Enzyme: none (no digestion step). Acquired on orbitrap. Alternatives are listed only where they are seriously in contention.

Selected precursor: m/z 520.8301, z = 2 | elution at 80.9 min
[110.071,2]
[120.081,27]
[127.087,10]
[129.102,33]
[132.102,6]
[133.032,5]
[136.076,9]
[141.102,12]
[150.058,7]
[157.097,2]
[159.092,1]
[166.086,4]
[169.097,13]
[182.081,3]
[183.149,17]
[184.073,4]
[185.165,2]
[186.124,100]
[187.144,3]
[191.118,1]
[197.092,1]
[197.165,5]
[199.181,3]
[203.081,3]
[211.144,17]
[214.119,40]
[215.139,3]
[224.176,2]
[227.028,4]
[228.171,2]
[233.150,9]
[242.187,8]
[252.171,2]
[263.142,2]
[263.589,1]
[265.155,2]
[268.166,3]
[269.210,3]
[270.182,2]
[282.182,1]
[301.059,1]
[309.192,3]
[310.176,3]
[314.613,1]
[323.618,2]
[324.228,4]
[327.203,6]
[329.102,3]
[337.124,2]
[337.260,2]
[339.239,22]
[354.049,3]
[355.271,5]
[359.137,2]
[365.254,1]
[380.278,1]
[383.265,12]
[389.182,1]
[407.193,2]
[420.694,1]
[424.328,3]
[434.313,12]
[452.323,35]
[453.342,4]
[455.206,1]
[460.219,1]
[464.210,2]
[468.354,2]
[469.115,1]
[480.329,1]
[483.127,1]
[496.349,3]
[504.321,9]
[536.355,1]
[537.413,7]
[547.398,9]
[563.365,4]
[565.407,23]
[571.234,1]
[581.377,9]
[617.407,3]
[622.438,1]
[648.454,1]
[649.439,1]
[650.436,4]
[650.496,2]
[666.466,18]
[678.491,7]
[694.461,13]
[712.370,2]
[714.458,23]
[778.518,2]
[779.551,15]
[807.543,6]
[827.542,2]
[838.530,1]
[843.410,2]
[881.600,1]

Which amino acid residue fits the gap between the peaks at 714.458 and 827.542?
Subtraction gives 113.084, which matches the residue mass of leucine or isoleucine (L/I) (113.084).

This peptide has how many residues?
Residue count: 9.

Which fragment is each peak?
ion	m/z
y1	150.058
y2	263.142
y4	504.321
y5	617.407
y6	714.458
y7	827.542
b2	214.119
b3	327.203
b7	778.518
b2-NH3	197.092
b3-H2O	309.192
b3-NH3	310.176
a2	186.124
LPL internal	324.228
PLK internal	339.239
LKL internal	355.271
LPLK internal	452.323
LKLL internal	468.354
PLKLL internal	565.407

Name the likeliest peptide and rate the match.
NVLPLKLLM - very strong

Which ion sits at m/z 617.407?
The peak at m/z 617.407 is y5: the last 5 residues (LKLLM), charge 1+.